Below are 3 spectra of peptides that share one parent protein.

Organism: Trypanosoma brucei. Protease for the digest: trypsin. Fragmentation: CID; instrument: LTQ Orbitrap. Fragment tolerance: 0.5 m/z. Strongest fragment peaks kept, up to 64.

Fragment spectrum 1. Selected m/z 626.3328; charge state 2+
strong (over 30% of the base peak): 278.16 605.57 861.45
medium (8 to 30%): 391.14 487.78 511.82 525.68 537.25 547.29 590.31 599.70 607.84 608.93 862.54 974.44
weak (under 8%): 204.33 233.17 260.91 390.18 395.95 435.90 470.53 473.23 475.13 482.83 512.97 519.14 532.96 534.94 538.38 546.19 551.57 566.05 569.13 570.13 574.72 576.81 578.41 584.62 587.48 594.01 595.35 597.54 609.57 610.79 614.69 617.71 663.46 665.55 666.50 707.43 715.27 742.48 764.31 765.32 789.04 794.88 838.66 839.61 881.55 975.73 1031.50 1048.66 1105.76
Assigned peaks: y7 at 861.45, b2 at 278.16, b3 at 391.14, y8 at 974.44, y8^2+ at 487.78, y4 at 537.25, b5 at 587.48, b8 at 1048.66, y3 at 390.18, b8-17 at 1031.50, b6 at 715.27, y6 at 764.31
Candidate: YNLPVQFWGK
Chance of being right: 99%

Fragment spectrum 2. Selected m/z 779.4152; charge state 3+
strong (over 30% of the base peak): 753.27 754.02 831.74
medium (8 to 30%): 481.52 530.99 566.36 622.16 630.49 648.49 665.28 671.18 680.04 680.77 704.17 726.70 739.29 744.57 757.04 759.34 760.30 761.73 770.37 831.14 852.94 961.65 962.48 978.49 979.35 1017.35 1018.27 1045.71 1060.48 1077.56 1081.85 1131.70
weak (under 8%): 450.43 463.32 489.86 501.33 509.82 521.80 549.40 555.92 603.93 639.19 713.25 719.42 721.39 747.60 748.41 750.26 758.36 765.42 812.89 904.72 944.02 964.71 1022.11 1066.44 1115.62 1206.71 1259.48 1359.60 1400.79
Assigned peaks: y8 at 831.74, b14^2+ at 753.27, y9 at 978.49, b12^2+ at 630.49, b13^2+ at 680.04, b21^2+ at 1081.85, b10 or y10-17 at 1060.48, b11 at 1131.70, b10^2+ at 530.99, b13-18^2+ at 671.18, b9^2+ at 481.52, b11^2+ at 566.36, b9 at 961.65, y10 at 1077.56, y9 isotope at 979.35, y9^2+ at 489.86, y12^2+ at 639.19, b18^2+ at 944.02, y4 at 450.43
Candidate: VTGVRGDYLVAQVM[Oxidation]PNGLFGAR
Chance of being right: 99%

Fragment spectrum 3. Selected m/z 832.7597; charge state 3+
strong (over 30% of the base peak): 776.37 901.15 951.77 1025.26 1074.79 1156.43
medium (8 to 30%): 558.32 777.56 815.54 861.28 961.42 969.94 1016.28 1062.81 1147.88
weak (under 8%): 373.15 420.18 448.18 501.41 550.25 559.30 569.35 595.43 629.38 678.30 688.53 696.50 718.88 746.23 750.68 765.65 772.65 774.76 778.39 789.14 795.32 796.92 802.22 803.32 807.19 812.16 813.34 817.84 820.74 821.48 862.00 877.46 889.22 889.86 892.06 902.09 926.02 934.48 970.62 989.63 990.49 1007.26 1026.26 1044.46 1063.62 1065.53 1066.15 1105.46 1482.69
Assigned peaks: y19^2+ at 1025.26, y21^2+ at 1156.43, y17^2+ at 901.15, y20^2+ at 1074.79, y7 at 776.37, y18^2+ at 951.77, b20^2+ at 1062.81, y19-18^2+ at 1016.28, y5 at 558.32, b18^2+ at 969.94, b18-17^2+ or b18-18^2+ at 961.42, y21-17^2+ at 1147.88, y7 isotope at 777.56, b16^2+ at 861.28, b4 at 448.18, y6 at 629.38, b6 at 696.50, b17^2+ at 934.48, y3 at 373.15, y4 at 501.41
Candidate: GQYVFTPAGDVEKNTLFAGQPTR
Chance of being right: 99%

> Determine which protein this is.
Radial spoke protein RSP9 (Tb08.12O16.380, Q57YF0).

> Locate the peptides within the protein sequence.
YNLPVQFWGK (37-46), VTGVRGDYLVAQVMPNGLFGAR (47-68), GQYVFTPAGDVEKNTLFAGQPTR (213-235).

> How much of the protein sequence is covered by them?
Out of 333 residues, 55; that is 17%.